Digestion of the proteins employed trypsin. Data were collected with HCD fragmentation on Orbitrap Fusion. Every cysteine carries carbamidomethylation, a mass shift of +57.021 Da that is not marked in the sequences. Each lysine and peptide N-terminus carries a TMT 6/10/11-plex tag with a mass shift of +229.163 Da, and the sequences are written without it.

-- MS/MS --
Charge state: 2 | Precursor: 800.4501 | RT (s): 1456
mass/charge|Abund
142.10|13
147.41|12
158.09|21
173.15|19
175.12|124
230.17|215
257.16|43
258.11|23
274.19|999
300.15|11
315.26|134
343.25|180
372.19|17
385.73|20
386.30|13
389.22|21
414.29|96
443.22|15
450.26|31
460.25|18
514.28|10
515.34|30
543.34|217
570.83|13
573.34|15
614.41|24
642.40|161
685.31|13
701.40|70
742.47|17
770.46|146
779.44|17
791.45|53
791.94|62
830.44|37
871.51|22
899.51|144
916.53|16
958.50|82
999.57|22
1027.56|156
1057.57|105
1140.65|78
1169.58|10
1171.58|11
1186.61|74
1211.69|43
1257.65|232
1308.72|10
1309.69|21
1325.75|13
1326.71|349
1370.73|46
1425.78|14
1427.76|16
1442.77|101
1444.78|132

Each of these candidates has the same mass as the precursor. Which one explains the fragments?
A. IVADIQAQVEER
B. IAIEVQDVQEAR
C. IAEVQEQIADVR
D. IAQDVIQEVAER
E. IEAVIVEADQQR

C: IAEVQEQIADVR. Matched fragment ions of the b and y series: 4 for A, 6 for B, 22 for C, 6 for D and 8 for E.

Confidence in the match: very strong, 99%
Labelled peaks:
mz,ion
158.09,y1-NH3+
175.12,y1+
230.17,cleaved tag
257.16,y2-NH3+
258.11,int(QE)
274.19,y2+
300.15,int(AEV)
315.26,a1+
343.25,b1+
372.19,y3-NH3+
386.30,a2+
389.22,y3+
414.29,b2+
443.22,y4-NH3+
460.25,y4+
515.34,a3+
543.34,b3+
573.34,y5+
614.41,a4+
642.40,b4+
701.40,y6+
742.47,a5+
770.46,b5+
791.45,prec-H2O++
791.94,prec-NH3++
830.44,y7+
871.51,a6+
899.51,b6+
958.50,y8+
999.57,a7+
1027.56,b7+
1057.57,y9+
1140.65,b8+
1169.58,y10-NH3+
1186.61,y10+
1211.69,b9+
1257.65,y11+
1309.69,b10-NH3+
1326.71,b10+
1425.78,b11+